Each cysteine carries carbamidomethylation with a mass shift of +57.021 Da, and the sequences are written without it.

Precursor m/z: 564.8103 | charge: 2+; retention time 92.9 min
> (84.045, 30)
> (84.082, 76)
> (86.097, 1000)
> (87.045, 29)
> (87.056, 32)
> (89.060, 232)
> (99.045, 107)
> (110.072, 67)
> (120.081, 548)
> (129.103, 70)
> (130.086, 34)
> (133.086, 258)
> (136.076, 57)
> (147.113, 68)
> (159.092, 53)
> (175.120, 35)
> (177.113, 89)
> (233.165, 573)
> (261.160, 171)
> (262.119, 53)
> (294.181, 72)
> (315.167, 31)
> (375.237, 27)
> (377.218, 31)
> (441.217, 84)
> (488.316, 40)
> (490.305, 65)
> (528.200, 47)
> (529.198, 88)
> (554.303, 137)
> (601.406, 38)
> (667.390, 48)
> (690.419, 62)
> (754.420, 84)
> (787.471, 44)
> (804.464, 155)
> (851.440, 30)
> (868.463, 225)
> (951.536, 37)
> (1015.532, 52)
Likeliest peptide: IFNSILM[Oxidation]FK, firm
Formula: C54H85N11O13S
Theoretical neutral mass: 1127.6049 Da
Precursor mass error: +1.0 ppm
Backbone bonds with an ion: 8 of 8
Protein's organism: Homo sapiens
Labelled peaks:
> (84.045, 30) n/a
> (84.082, 76) imm. K-NH3
> (86.097, 1000) imm. L/I
> (87.045, 29) n/a
> (87.056, 32) imm. N
> (89.060, 232) n/a
> (99.045, 107) n/a
> (110.072, 67) n/a
> (120.081, 548) imm. F
> (129.103, 70) y1-H2O
> (130.086, 34) y1-NH3
> (133.086, 258) n/a
> (136.076, 57) n/a
> (147.113, 68) y1
> (159.092, 53) n/a
> (175.120, 35) n/a
> (177.113, 89) n/a
> (233.165, 573) a2
> (261.160, 171) b2
> (262.119, 53) int FN
> (294.181, 72) y2
> (315.167, 31) int NSI
> (375.237, 27) n/a
> (377.218, 31) y3-CH4SO
> (441.217, 84) y3
> (488.316, 40) n/a
> (490.305, 65) y4-CH4SO
> (528.200, 47) n/a
> (529.198, 88) n/a
> (554.303, 137) y4
> (601.406, 38) n/a
> (667.390, 48) y5
> (690.419, 62) y6-CH4SO
> (754.420, 84) y6
> (787.471, 44) n/a
> (804.464, 155) y7-CH4SO
> (851.440, 30) y7-NH3
> (868.463, 225) y7
> (951.536, 37) y8-CH4SO
> (1015.532, 52) y8

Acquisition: The origin of the sample is Homo sapiens. Sample conditions: treatment: SP1 motif DNA; method: label-free; digestion: trypsin and LysC. The sample was digested using trypsin. Frag. method: HCD.